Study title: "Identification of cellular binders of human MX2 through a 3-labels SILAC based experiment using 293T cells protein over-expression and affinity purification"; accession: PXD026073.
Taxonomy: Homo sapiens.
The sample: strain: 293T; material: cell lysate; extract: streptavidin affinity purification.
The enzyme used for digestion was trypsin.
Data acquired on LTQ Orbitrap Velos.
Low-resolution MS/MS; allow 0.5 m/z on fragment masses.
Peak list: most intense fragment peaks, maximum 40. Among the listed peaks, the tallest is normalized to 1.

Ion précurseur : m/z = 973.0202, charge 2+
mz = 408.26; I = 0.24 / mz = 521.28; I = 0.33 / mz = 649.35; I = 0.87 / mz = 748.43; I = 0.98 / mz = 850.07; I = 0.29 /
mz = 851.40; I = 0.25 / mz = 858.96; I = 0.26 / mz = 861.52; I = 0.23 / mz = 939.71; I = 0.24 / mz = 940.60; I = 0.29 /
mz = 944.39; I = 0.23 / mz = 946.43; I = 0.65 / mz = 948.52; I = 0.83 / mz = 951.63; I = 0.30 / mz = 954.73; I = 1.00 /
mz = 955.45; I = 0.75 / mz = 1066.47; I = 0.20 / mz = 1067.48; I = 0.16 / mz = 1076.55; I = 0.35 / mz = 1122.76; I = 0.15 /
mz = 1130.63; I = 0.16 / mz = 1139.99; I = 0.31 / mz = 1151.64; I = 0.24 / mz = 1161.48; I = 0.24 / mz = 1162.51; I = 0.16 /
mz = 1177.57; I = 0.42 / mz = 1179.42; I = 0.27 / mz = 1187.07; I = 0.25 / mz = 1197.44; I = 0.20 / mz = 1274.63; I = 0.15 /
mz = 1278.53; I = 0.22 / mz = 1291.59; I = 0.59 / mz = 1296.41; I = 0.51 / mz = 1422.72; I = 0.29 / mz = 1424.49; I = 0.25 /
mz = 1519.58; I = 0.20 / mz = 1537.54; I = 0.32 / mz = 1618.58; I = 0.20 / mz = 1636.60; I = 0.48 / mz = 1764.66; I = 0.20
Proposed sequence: EVFFMNTQSIVQLVQR[Label:13C(6)], 99%
Monoisotopic mass: 1944.0234 Da; Error: +1.2 ppm; Intensity explained: 64%; Bonds covered: 13 of 15; Organism: Homo sapiens; Measured neutral mass: 1944.026 Da
Fragment annotation: y3 = 408.26 | y4 = 521.28 | y5 = 649.35 | y6 = 748.43 | y14-H2O^2+ = 850.07 | b7-H2O = 851.40 | y14^2+ = 858.96 | y7 = 861.52 | y8 = 948.52 | b9-H2O = 1066.47 | b9-H2O iso1 = 1067.48 | y9 = 1076.55 | y10 = 1177.57 | b10-H2O = 1179.42 | b10 = 1197.44 | y11-NH3 = 1274.63 | b11-H2O = 1278.53 | y11 = 1291.59 | b11 = 1296.41 | y12 = 1422.72 | b12 = 1424.49 | b13-H2O = 1519.58 | b13 = 1537.54 | b14 = 1636.60 | b15 = 1764.66